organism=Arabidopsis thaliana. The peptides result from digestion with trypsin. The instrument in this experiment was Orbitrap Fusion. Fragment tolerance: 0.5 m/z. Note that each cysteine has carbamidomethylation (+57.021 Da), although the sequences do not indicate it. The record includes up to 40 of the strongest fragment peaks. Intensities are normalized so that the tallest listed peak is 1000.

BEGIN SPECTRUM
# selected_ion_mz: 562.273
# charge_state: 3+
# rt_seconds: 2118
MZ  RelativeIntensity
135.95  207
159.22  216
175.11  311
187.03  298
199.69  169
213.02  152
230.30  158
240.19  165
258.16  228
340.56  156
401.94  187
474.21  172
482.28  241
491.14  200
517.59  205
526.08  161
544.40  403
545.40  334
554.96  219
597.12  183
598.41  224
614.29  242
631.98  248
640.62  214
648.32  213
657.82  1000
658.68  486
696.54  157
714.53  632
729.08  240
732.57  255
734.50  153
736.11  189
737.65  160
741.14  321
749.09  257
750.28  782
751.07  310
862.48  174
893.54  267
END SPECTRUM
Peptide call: DAALSFNGTQYEGRR - near certain
Modified residues: none
Elemental formula: C71H109N23O25
Bond coverage: 5 of 14
Neutral mass: 1683.797 Da
Interpreted peaks: 135.95 imm Y, 159.22 a2, 175.11 y1, 187.03 b2, 240.19 b3-H2O, 258.16 b3, 614.29 y10 2+, 657.82 y11 2+, 714.53 y12 2+, 750.28 y13 2+